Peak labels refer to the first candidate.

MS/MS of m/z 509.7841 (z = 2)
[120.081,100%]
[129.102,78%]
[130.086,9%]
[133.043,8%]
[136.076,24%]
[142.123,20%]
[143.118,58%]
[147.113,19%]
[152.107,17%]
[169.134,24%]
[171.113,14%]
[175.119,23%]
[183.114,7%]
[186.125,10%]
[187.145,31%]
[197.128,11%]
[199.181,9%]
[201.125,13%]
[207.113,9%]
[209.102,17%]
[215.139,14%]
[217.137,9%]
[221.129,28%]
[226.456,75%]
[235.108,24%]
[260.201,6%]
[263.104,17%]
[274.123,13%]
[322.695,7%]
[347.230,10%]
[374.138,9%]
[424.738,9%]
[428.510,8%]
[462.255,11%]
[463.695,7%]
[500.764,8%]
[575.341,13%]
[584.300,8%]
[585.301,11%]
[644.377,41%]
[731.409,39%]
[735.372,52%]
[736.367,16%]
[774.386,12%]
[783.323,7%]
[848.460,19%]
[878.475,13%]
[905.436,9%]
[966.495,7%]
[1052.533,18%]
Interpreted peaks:
y1 +K: 147.113
y2 +L: 260.201
y3 +S: 347.230
y4 +D: 462.255
y5 +I: 575.341
y6 +C(+57.02): 735.372
y7 +I: 848.460
b2 +GL: 171.113
y1-H2O: 129.102
y1-NH3: 130.086
a2: 143.118
Imm-C(cam): 133.043
Call: GLIC(+57.02)IDSLK
Est. probability: 0.99
Elemental formula: C44H79N11O14S
Theoretical neutral mass: 1017.5529 Da
Taxon: Homo sapiens

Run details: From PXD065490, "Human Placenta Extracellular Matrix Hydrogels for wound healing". Organism: Homo sapiens. The sample: material: decellularized placental extracellular matrix. Protein digestion was performed with trypsin. Data were collected on Orbitrap Exploris 480.